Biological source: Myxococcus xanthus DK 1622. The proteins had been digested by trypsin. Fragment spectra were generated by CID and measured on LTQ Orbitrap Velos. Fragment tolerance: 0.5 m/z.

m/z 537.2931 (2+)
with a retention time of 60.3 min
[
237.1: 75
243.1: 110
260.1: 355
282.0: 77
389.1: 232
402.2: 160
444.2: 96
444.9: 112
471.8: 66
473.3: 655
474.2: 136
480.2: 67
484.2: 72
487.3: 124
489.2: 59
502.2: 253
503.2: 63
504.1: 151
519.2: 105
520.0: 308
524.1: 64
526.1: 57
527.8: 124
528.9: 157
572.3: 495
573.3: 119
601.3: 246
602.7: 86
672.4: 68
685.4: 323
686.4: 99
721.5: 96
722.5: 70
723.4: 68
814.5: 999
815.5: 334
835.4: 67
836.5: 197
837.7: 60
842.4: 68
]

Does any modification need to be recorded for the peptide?
No, there is none to report.

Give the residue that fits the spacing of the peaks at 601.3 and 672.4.
gap=71.1; residue=alanine (A); residue mass=71.0

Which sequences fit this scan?
MQELVANLR
Assignment confidence: 0.99

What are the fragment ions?
237.1 y4++, 243.1 b2-NH3+, 260.1 b2+, 389.1 b3+, 402.2 y3+, 471.8 y8++, 473.3 y4+, 474.2 y4+ iso1, 484.2 b4-H2O+, 502.2 b4+, 503.2 b4+ iso1, 572.3 y5+, 573.3 y5+ iso1, 601.3 b5+, 672.4 b6+, 685.4 y6+, 686.4 y6+ iso1, 814.5 y7+, 815.5 y7+ iso1

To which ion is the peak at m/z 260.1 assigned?
For m/z 260.1, the assignment is b2+: the first 2 residues (MQ), charge 1+.